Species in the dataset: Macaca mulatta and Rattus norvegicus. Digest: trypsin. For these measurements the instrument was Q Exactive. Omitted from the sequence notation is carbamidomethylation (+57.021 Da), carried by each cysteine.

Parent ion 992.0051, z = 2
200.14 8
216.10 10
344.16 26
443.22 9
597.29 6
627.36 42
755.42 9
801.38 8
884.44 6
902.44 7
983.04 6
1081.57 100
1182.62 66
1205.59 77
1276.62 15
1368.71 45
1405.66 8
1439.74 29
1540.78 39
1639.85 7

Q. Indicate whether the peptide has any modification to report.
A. None to report.

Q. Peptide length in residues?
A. The peptide has 18 residues.

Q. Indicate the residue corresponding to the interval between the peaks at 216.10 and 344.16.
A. A difference of 128.06 is observed; it matches glutamine (Q), residue mass 128.06.

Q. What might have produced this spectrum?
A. {"SQQVTAWTPTQQPGGQLR": "99%"}

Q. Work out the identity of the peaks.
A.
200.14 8 n/a
216.10 10 b2
344.16 26 b3
443.22 9 b4
597.29 6 b6-H2O
627.36 42 y6
755.42 9 y7
801.38 8 b7
884.44 6 b8-H2O
902.44 7 b8
983.04 6 n/a
1081.57 100 y10
1182.62 66 y11
1205.59 77 n/a
1276.62 15 n/a
1368.71 45 y12
1405.66 8 n/a
1439.74 29 y13
1540.78 39 y14
1639.85 7 y15